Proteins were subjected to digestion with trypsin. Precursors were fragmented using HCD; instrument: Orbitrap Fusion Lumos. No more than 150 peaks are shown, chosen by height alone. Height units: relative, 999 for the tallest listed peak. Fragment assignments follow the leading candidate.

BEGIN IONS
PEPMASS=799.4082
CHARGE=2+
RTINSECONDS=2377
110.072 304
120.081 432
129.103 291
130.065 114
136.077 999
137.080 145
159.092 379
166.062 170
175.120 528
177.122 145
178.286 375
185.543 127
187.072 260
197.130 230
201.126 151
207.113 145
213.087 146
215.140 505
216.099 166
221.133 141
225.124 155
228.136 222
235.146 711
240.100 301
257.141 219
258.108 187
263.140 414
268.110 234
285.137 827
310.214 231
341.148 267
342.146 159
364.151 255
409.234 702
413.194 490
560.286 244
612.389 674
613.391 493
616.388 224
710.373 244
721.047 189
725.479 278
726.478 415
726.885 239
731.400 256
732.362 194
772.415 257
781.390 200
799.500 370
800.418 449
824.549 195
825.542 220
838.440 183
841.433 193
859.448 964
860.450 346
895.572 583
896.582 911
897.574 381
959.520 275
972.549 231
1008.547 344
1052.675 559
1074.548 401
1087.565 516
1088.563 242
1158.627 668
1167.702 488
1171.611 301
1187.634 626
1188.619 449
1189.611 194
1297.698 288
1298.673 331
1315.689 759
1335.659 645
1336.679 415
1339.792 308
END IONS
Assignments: 175.120 y1 +R; 409.234 y3 +PH; 772.415 y6 +YSI; 859.448 y7 +S; 1087.565 y9 +DI; 1188.619 y10 +T; 263.140 b2 +YV; 841.433 y7-H2O; 235.146 a2; 364.151 int(FTD); 110.072 H immonium; 120.081 F immonium; 136.077 Y immonium; 137.080 Y immonium iso1; 860.450 y7 iso1; 1088.563 y9 iso1
Call: YVFTDISYSIPHR (prob. 0.99)
PTMs: none; Formula: C75H108N18O21; Monoisotopic mass: 1596.7936 Da; Mass error: +5.1 ppm; Backbone bonds with an ion: 7 of 12; Order taken from the database: Y1-V2, D5-I6, Y8-I10, P11-H12